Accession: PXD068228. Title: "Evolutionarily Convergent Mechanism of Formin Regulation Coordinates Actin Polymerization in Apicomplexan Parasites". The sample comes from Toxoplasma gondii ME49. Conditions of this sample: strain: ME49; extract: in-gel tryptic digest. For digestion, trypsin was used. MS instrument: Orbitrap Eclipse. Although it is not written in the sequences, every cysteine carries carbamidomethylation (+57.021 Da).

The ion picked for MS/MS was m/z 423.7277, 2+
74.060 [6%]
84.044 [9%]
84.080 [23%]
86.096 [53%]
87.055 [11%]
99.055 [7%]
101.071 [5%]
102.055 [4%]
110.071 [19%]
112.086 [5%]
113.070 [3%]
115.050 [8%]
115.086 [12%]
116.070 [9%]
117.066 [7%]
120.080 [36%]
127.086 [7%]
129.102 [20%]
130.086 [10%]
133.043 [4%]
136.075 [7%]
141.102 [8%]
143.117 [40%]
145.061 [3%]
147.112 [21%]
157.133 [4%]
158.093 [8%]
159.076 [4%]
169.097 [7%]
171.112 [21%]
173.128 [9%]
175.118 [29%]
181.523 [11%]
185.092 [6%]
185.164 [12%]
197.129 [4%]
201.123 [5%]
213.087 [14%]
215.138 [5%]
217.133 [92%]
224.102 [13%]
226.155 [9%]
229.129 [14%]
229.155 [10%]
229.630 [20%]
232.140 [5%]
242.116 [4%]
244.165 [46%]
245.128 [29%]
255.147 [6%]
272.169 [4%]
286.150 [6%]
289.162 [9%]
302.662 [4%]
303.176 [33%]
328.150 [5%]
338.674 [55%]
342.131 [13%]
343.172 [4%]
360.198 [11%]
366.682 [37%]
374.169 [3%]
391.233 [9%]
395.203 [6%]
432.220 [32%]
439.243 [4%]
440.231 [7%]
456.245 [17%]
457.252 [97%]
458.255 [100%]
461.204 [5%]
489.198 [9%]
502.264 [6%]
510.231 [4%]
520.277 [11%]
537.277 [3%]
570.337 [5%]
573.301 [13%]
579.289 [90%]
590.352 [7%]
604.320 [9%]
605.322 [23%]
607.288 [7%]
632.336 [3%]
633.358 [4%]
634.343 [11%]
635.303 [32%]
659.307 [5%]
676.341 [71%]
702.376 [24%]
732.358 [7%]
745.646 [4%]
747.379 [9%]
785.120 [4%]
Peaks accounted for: 175.12: y1; 303.18: y2; 432.22: y3; 579.29: y4; 676.34: y5; 338.67: y5++; 747.38: y6; 171.11: b2; 158.09: y1-NH3; 286.15: y2-NH3; 143.12: a2; 374.17: int(PFE); 84.04: immonium E-H2O; 101.07: immonium Q; 102.06: immonium E; 112.09: immonium R-NH3; 120.08: immonium F
Hits:
1. VAPFEQR (confidence 99%)
Calculated monoisotopic mass: 845.4396 Da
Mass error: +1.5 ppm
Matched intensity: 30%
Bonds covered: 6 of 6
Species: Toxoplasma gondii